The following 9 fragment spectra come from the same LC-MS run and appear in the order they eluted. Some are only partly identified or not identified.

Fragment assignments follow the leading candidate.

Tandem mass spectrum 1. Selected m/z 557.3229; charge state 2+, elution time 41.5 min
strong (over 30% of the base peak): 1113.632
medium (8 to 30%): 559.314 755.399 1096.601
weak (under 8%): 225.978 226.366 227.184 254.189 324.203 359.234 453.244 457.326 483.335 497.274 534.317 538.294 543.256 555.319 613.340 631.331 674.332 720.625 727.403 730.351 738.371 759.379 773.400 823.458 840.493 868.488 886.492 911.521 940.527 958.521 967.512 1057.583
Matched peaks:
359.23,y3 +LAR
559.31,y5 +AE
674.33,y6 +D
773.40,y7 +V
886.49,y8 +L
555.32,b5
755.40,b7 +AE
868.49,b8 +L
324.20,b3-NH3
538.29,b5-NH3
738.37,b7-NH3
727.40,a7
1113.63,precursor
Ranked matches:
#1 RALVDAELAR, probable, 90%
Mass error: +0.9 ppm | Share of listed intensity explained: 73% | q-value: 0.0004 | Protein match: Regulator of ribonuclease activity A (rraA, P0A8R2) | Position in protein: 71-80

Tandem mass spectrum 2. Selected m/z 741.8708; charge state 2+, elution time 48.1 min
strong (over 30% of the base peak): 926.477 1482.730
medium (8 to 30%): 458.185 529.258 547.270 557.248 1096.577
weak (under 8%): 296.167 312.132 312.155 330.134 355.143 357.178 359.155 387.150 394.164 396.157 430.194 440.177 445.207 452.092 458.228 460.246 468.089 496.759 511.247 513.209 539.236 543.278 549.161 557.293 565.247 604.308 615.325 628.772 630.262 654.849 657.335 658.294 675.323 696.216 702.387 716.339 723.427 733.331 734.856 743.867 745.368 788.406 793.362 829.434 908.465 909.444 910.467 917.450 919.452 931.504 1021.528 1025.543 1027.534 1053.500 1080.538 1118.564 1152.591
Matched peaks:
716.34,y6
829.43,y7 +L
926.48,y8 +P
1025.54,y9 +V
1096.58,y10 +A
387.15,b4
458.19,b5 +A
557.25,b6 +V
908.47,y8-H2O
909.44,y8-NH3
604.31,y11-H2O 2+
440.18,b5-H2O
539.24,b6-H2O
359.16,a4
529.26,a6
1482.73,precursor
Ranked matches:
#1 AGEEAVPLEAGHRF, probable, 90%
Mass error: +0.5 ppm | Share of listed intensity explained: 61% | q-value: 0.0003 | Protein match: Peptidase E (pepE, P0A7C7) | Position in protein: 216-229

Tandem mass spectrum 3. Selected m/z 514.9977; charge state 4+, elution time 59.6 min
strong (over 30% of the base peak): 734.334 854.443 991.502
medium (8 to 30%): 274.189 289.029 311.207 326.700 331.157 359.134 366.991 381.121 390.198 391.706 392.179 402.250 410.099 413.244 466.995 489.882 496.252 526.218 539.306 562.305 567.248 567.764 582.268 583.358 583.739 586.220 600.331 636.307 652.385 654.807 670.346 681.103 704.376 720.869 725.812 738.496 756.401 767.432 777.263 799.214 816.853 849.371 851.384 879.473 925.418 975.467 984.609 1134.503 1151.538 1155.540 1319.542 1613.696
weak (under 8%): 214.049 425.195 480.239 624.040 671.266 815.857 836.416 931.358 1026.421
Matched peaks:
274.19,y2 +VR
402.25,y3 +Q
539.31,y4 +H
652.39,y5 +L
326.70,y5 2+
854.44,y7 +SD
991.50,y8 +H
496.25,y8 2+
1151.54,y9 +C(+57.02)
734.33,y12 2+ +C(+57.02)GV
489.88,y12 3+
815.86,y13 2+ +Y
851.38,y14 2+ +A
1134.50,y9-NH3
567.76,y9-NH3 2+
725.81,y12-NH3 2+
1613.70,y13-NH3
381.12,YC(+57.02)G internal
Ranked matches:
#1 IEIAYC(+57.02)GVC(+57.02)HSDLHQVR, confident, 99%
Mass error: -0.1 ppm | Share of listed intensity explained: 42% | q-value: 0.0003 | Protein match: Aldehyde reductase YahK (yahK, P75691) | Position in protein: 32-48

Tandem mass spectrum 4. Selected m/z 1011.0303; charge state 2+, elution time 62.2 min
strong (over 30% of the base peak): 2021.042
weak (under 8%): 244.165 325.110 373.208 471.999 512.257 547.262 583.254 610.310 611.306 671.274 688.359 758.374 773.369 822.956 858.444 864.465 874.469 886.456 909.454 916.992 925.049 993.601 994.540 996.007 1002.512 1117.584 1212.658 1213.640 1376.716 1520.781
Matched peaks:
244.17,y2 +PK
886.46,y9
1212.66,y12 +QVV
688.36,y13 2+ +Y
822.96,y16 2+ +GLV
916.99,y18 2+ +ST
547.26,b6
1520.78,b15
864.47,y17-H2O 2+
1117.58,b11-H2O
1002.51,precursor-NH3 2+
2021.04,precursor
Ranked matches:
#1 TSSTGLVYQVVEAGKGEAPK, probable, 90%
Mass error: -0.8 ppm | Share of listed intensity explained: 74% | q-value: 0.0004 | Protein match: FKBP-type peptidyl-prolyl cis-trans isomerase FkpA (fkpA, P65765) | Position in protein: 143-162

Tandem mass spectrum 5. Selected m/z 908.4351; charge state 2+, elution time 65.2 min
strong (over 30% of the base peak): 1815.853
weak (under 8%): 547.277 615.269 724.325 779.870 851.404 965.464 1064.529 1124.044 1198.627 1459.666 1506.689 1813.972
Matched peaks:
547.28,y5
965.46,y9
1064.53,y10 +V
1459.67,y13 +EEH
779.87,y14 2+ +V
615.27,b5
851.40,b7 +HV
1815.85,precursor
Ranked matches:
#1 AWVEEHVGFVDSAVDR, probable, 90%
Mass error: -1.7 ppm | Share of listed intensity explained: 94% | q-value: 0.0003 | Protein match: Mannitol-1-phosphate 5-dehydrogenase (mtlD, Q8XDG9) | Position in protein: 144-159

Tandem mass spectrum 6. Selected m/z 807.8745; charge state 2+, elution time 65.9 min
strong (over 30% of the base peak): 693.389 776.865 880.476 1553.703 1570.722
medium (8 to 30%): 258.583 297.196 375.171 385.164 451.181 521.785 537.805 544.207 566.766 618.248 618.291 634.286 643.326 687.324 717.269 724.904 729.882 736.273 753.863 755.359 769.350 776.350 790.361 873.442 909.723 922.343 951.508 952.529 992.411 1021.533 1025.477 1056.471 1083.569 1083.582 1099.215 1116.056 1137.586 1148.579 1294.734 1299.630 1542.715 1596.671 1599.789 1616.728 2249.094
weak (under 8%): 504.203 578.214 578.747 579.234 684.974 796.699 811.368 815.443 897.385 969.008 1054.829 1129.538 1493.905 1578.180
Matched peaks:
693.39,y6
1021.53,y9 +AAW
1299.63,y11 +YD
736.27,b7
922.34,b8 +W
Ranked matches:
#1 GEEYDAAWNSFVVK, probable, 90%
Mass error: -1.1 ppm | Share of listed intensity explained: 13% | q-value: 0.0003 | Protein match: Thiol:disulfide interchange protein DsbA (dsbA, P0AEG5) | Position in protein: 138-151

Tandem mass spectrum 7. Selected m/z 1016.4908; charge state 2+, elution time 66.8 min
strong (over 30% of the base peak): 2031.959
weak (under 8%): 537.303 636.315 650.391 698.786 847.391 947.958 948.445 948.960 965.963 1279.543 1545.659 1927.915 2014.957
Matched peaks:
947.96,y16 2+
1545.66,b13
Ranked matches:
#1 HPDTQLNYANEFDLNIK, possible, 60%
#2 something else, possible, 40%

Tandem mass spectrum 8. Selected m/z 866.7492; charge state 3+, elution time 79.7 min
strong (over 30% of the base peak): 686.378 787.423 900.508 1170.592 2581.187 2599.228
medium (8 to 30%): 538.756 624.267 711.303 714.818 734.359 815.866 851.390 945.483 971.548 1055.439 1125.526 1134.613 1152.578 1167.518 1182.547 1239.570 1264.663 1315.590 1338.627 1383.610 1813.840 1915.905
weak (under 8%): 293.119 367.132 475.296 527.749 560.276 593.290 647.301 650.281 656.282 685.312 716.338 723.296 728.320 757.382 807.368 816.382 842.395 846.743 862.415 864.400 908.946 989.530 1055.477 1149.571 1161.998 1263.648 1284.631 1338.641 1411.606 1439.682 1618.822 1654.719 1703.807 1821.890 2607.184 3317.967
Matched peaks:
945.48,y8
1170.59,y10 +PQ
1284.63,y11 +N
650.28,b6
1167.52,b10
714.82,b12 2+ +FN
1152.58,y10-H2O
1411.61,b12-NH3
367.13,NDH internal
Ranked matches:
#1 SPVNDHPFC(+57.02)LFNPQEDAQILEK, possible, 60%
#2 something else, possible, 40%

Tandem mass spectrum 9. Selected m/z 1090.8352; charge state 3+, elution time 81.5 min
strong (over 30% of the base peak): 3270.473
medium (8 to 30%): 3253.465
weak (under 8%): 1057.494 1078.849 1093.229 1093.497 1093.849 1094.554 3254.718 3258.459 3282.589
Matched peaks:
3270.47,precursor
Ranked matches:
#1 QTGC(+57.02)AGFGYVLDSVSEPDKDDLLFEHDGAK, possible, 60%
#2 something else, possible, 40%

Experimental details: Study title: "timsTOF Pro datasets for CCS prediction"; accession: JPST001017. This one is from Escherichia coli. Tryptic digest of E. coli proteins, SCX StageTip fractionation, LC-MS/MS on timsTOF Pro with trapped ion mobility. Conditions of this sample: run type: fraction series; extract: tryptic digest, SCX StageTip fractionation; fraction: SCX fraction 1. The peptides result from digestion with trypsin. The mass spectrometer used for acquisition was timsTOF Pro.